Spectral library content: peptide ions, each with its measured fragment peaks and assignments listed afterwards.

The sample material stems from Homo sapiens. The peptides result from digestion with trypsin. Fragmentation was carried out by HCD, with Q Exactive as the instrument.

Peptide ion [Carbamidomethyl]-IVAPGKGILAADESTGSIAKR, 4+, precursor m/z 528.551
143.118,100 "a1"|129.102,30|242.186,28 "a2"
136.076,17|629.317,17|214.154,16
175.119,15 "y1"|785.410,15|201.123,14
159.091,13|631.393,13 "y6"|270.181,11 "b2"
120.081,10|887.522,10|231.097,9
590.995,9 "y18^3"|147.113,9|498.277,8
819.464,8 "y8"|399.210,8|197.129,8
603.312,7 "y12^2"|732.438,7 "y7"|130.086,6
242.149,6|662.815,6|199.108,5
830.410,5|199.144,5|283.175,5 "internal-PGK"
374.252,5 "y3"|200.103,5|714.370,5
444.265,5|197.165,5|110.072,5
130.065,5|532.271,5 "y10^2"|662.321,5
169.134,5|450.262,4|614.674,4 "y19^3"
183.113,4|133.043,4|159.076,4
185.129,4|157.134,4|187.144,4
229.118,4|659.852,4 "y13^2"|141.102,4
171.112,4 "b1"|410.240,4 "y8^2"|215.139,4
567.792,4 "y11^2"|128.107,4|744.905,4 "y15^2"
637.406,4|244.166,4|272.172,4
169.097,4|722.375,4|155.081,4
187.071,4|240.134,4|366.721,3 "y7^2"
574.368,3 "y5"|728.389,3|173.128,3
341.218,3 "b3"|686.348,3|837.460,3 "y17^2"
856.433,3|1028.510,3|474.760,3 "y9^2"
1063.539,3 "y10"|245.076,3|790.467,3
369.225,3|186.123,3|412.238,3
701.383,3|855.414,3|708.439,3
155.117,3|185.092,3|566.367,3 "internal-PGKGIL"
115.086,3|843.447,3|465.754,3 "y9-H2O^2"
493.605,3|228.135,3|127.086,3
183.076,3|1142.557,3|380.144,3
831.425,3|948.521,2 "y9"|227.139,2
171.076,2
Conf.: 90%